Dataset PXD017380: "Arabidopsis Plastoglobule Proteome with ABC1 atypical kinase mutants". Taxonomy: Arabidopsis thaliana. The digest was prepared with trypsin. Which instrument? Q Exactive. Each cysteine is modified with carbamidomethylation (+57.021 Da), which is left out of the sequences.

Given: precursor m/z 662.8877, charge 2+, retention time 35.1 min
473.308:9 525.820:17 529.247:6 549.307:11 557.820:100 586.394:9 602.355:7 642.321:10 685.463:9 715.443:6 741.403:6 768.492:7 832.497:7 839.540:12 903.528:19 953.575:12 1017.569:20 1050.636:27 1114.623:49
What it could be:
- PLPNAM(+15.99)VLVNLK, probability 99%
Modifications: oxidation on M6 | Molecular formula: C60H105N15O16S | Calculated monoisotopic mass: 1323.7584 Da | Backbone bonds with an ion: 7 of 11
What each peak is:
m/z 473.308: y(4)+
m/z 525.820: y(10)-CH4SO++
m/z 529.247: int PNAM(+15.99)V
m/z 549.307: y(10)-NH3++
m/z 557.820: y(10)++
m/z 586.394: y(5)+
m/z 685.463: y(6)+
m/z 832.497: y(7)+
m/z 839.540: y(8)-CH4SO+
m/z 903.528: y(8)+
m/z 953.575: y(9)-CH4SO+
m/z 1017.569: y(9)+
m/z 1050.636: y(10)-CH4SO+
m/z 1114.623: y(10)+